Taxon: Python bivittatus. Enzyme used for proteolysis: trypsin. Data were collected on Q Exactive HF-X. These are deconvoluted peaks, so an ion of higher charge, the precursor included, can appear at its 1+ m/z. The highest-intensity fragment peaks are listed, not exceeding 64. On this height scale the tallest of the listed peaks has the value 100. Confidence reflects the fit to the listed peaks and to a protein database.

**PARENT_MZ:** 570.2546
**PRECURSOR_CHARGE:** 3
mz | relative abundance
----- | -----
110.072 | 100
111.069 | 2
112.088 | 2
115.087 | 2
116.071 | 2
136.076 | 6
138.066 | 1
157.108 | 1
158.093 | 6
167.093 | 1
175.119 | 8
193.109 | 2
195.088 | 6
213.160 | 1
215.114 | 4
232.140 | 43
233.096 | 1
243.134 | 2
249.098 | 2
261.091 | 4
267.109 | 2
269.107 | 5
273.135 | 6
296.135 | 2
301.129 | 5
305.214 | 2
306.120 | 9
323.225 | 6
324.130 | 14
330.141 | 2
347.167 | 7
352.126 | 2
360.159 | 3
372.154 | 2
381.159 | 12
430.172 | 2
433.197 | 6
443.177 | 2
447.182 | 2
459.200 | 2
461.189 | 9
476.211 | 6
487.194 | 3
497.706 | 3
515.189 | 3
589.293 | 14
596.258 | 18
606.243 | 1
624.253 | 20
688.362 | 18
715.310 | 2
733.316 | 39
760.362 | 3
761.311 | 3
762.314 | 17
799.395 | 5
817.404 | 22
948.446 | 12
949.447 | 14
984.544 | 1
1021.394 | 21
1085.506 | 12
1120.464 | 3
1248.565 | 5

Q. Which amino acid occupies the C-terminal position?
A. Arginine [R].

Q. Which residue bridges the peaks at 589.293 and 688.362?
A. Subtraction gives 99.069, which matches the residue mass of valine (V) (99.068).

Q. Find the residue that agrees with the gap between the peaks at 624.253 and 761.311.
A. Spacing 137.058 -> histidine (H), residue mass 137.059.

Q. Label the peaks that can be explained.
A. 175.12 y1 +R, 232.14 y2 +G, 347.17 y3 +D, 476.21 y4 +E, 589.29 y5 +L, 688.36 y6 +V, 817.40 y7 +E, 948.45 y8 +M, 1085.51 y9 +H, 1248.57 y10 +Y, 195.09 b2 +HG, 324.13 b3 +E, 461.19 b4 +H, 624.25 b5 +Y, 761.31 b6 +H, 381.16 b6^2, 1021.39 b8 +ME, 1120.46 b9 +V, 157.11 y1-18, 158.09 y1-17, 215.11 y2-17, 330.14 y3-17, 799.40 y7-18, 306.12 b3-18, 443.18 b4-18, 606.24 b5-18, 372.15 b6-18^2, 167.09 a2, 296.14 a3, 433.20 a4, 596.26 a5, 733.32 a6, 213.16 int VL, 233.10 int ME-28, 243.13 int LE, 249.10 int EH-18, 261.09 int ME, 267.11 int EH, 269.11 int HM, 273.14 int HY-28, 301.13 int HY, 360.16 int MEV, 430.17 int EHY, 487.19 int GEHY, 110.07 immonium H, 112.09 immonium R-17, 136.08 immonium Y

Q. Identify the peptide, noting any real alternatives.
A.
1) HGEHYHMEVLEDGR, 0.99

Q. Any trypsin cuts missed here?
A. Zero missed sites.

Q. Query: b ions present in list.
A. b2, b3, b4, b5, b6, b8 and b9.

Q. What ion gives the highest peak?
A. That's immonium H at m/z 110.072, in other words the immonium ion of histidine.

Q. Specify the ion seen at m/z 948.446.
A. mz=948.446; ion=y8; description=the last 8 residues (MEVLEDGR), charge 1+